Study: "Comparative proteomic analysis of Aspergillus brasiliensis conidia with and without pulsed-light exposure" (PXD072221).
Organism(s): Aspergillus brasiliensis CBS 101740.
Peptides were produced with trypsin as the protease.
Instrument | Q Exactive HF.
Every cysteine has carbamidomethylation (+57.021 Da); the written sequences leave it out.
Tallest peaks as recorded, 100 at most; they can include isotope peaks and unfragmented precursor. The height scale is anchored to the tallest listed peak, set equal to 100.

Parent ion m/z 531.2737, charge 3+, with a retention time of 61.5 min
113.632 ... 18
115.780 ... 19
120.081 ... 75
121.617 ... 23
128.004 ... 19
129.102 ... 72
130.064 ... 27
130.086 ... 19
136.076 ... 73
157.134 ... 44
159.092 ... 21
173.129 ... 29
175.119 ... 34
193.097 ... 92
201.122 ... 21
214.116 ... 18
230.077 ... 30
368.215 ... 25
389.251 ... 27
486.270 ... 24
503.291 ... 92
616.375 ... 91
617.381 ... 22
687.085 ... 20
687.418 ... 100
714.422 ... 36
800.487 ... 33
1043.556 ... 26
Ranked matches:
1. GYNDVDQLAINTIR (0.90)
Modified residues: none
Calculated mass: 1590.8002 Da
Share of listed intensity explained: 55%
Neutral mass: 1590.799 Da
Peak labels:
y6: 687.418
a2: 193.097
y4: 503.291
y5: 616.375
immonium Y: 136.076
y1: 175.119
y7: 800.487
ND internal: 230.077
y3: 389.251
y4-NH3: 486.270
y5 isotope: 617.381